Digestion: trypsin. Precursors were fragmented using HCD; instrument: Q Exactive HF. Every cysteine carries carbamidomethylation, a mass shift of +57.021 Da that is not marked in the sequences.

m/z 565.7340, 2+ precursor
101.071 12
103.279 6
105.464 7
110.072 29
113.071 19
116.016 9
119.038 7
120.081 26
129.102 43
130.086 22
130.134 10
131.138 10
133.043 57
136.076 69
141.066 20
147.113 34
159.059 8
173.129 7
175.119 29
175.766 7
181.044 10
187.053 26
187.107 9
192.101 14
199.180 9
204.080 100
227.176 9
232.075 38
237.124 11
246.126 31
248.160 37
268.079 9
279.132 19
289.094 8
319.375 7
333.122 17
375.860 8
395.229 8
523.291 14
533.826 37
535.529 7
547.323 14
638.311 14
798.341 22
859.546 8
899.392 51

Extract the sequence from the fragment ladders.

Precursor m/z 565.7340, charge 2+, neutral mass 1129.453 Da.

Series: y; read from: C-terminus; start: water plus a proton (19.018):
y1 147.113: +128.095 = K
y2 248.160: +101.047 = T
y3 395.229: +147.069 = F
y ion 523.291: +128.062 = a gap that could be Q, or A + G
y ion 638.311: +115.020 = D
y ion 798.341: +160.030 = C(+57.02)
y ion 899.392: +101.051 = T
Delta mass, final y ion to intact peptide (MH+): 231.07 = a gap that could be A + C(+57.02)

b series (read from the N-terminus; start 1.007, a proton):
b2 232.075: +231.068 = a gap that could be A + C(+57.02)
b3 333.122: +101.047 = T

What the steps support is <231.068>TCD<128.062>FTK; they leave the rest open.

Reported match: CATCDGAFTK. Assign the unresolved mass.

231.068: C(cam)A, 231.068 by calculation
128.062: GA, 128.059 by calculation
The peptide's calculated mass is 1129.453 Da.

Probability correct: 99%
Fragment assignments:
imm(F)	120.081
y_1-H2O	129.102
y_1-NH3	130.086
a_1	133.043
y_1	147.113
a_2	204.080
b_2	232.075
y_2	248.160
b_3	333.122
y_3	395.229
y_5	523.291
y_6	638.311
y_7	798.341
y_8	899.392